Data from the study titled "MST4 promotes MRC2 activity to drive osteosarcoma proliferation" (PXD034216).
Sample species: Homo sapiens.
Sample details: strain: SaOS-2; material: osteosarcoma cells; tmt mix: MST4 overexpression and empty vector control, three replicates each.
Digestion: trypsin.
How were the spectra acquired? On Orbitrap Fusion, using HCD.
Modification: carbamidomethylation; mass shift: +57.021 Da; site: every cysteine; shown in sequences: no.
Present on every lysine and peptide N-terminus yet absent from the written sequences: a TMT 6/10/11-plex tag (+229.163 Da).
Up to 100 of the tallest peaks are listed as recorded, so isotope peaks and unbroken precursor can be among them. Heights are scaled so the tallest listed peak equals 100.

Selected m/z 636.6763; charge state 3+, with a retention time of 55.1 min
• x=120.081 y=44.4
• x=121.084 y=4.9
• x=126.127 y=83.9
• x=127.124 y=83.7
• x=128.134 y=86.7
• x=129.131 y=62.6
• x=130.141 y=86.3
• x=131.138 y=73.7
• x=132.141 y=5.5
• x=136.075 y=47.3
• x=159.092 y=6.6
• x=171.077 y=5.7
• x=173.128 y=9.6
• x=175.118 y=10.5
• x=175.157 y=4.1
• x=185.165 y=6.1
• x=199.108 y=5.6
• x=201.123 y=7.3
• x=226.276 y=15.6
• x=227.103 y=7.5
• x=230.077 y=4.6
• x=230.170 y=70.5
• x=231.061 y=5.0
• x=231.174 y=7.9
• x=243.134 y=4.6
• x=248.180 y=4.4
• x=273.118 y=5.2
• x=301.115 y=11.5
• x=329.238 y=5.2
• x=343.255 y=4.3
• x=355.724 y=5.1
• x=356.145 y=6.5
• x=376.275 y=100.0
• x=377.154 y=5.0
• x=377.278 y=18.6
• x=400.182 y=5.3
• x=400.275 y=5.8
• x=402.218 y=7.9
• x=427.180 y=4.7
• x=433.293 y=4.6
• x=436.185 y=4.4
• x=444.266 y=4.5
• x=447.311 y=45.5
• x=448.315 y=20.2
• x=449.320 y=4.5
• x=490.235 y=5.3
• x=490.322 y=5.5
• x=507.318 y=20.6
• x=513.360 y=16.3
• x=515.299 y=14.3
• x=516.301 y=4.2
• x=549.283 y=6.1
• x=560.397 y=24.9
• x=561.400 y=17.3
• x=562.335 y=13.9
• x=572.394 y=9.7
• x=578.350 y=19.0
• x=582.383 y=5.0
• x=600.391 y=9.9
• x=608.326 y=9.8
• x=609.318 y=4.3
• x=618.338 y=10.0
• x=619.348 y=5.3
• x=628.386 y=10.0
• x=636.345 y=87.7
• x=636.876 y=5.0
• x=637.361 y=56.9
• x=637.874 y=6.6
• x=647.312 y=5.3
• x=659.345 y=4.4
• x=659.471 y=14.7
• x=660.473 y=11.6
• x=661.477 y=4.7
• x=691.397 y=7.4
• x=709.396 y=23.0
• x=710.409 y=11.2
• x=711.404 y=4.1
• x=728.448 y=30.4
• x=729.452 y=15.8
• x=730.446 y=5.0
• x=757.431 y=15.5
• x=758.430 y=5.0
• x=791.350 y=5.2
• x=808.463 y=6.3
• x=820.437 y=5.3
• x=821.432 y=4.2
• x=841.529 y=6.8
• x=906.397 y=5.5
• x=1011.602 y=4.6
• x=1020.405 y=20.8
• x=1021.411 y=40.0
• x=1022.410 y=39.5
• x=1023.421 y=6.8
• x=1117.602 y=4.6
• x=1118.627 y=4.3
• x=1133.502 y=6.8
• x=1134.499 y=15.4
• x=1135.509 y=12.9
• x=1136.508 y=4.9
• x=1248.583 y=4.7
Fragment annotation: 376.28: y1; 691.40: y3; 820.44: y4; 444.27: b2; 515.30: b3; 628.39: b4; 757.43: b5; 402.22: y4-17^2+; 600.39: a4; 356.15: internal-PEE; 120.08: imm(F); 159.09: imm(W); 230.17: tag ion; 126.13: reporter ion; 127.12: reporter ion; 128.13: reporter ion; 129.13: reporter ion; 130.14: reporter ion; 131.14: reporter ion; 121.08: imm(F) 13C; 132.14: reporter ion 13C; 231.17: tag ion 13C; 377.28: y1 13C; 516.30: b3 13C; 758.43: b5 13C
Peptide call: DVAIEFSPEEWK
Confidence in the match: confident, 99%
Modifications: only the fixed ones | Calculated monoisotopic mass: 1907.0082 Da | Bond coverage: 7 of 11 | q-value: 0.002 | Measured neutral mass: 1907.007 Da | Stretches of unproven order: D1-V2, F6-P8, E10-W11